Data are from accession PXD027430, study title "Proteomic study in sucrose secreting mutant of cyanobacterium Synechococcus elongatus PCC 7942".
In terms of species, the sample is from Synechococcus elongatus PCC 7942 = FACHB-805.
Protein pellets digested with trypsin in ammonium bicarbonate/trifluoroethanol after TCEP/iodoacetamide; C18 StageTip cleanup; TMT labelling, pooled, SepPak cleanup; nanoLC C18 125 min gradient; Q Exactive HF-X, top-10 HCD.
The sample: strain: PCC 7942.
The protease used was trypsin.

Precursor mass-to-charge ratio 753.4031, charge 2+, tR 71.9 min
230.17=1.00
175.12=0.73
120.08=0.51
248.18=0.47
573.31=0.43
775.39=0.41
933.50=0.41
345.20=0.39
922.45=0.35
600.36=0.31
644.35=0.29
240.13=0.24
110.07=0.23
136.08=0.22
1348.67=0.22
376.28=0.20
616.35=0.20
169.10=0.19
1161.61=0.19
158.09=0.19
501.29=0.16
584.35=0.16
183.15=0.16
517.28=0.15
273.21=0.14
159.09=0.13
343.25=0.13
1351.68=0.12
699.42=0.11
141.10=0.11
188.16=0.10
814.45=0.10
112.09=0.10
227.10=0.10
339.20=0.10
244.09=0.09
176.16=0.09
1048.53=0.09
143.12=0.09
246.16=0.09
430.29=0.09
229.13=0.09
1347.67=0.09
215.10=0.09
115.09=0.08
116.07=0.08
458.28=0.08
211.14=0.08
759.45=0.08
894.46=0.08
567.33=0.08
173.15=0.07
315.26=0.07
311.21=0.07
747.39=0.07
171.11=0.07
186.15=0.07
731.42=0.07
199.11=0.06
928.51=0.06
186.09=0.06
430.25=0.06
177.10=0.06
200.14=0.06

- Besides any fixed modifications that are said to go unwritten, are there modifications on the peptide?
  Yes, this peptide carries a TMT 6/10/11-plex tag on the N-terminus.

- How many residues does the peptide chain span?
  12 residues.

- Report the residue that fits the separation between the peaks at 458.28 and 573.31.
  A residue mass of 115.03, that of aspartate (D), matches the observed gap of 115.03.

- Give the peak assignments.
  175.12 y1 +R; 246.16 y2 +A; 584.35 y6; 731.42 y7 +F; 933.50 y9 +AM; 1048.53 y10 +D; 1161.61 y11 +L; 345.20 b1 +[TMT6plex]-D; 458.28 b2 +L; 573.31 b3 +D; 644.35 b4 +A; 775.39 b5 +M; 922.45 b6 +F; 158.09 y1-NH3; 229.13 y2-NH3; 567.33 y6-NH3; 430.29 a2; 616.35 a4; 747.39 a5; 894.46 a6; 141.10 int PA-CO; 143.12 int AV-CO; 169.10 int PA; 171.11 int AV; 240.13 int PAA; 339.20 int PAAV; 112.09 R-NH3 immonium; 120.08 F immonium; 230.17 intact tag

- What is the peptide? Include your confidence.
  [TMT6plex]-DLDAMFPAAVAR (firm)

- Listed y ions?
  y1, y2, y6, y7, y9, y10 and y11.